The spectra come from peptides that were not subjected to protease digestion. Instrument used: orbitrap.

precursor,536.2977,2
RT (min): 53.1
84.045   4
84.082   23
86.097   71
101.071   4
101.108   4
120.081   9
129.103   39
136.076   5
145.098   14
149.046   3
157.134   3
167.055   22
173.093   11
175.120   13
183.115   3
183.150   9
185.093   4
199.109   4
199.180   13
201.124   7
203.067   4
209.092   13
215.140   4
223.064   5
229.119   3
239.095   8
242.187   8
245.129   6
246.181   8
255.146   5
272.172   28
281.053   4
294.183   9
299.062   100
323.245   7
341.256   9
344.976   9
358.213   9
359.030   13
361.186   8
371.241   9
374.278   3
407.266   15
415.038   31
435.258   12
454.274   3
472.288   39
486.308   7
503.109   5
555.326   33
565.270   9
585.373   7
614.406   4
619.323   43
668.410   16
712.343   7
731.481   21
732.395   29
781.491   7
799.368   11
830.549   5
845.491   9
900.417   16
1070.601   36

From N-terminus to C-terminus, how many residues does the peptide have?
It has 9 residues.

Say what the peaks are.
84.045 -> imm E-H2O | 86.097 -> imm L/I | 175.120 -> y1 | 199.109 -> a2 | 209.092 -> b2-H2O | 255.146 -> y2-NH3 | 272.172 -> y2 | 371.241 -> y3 | 435.258 -> b4-H2O | 454.274 -> y4-H2O | 472.288 -> y4 | 555.326 -> y5-CH4SO | 619.323 -> y5 | 668.410 -> y6-CH4SO | 781.491 -> y7-CH4SO | 845.491 -> y7

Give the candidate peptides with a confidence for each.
{"EPIIM[Oxidation]TVPR": "99%"}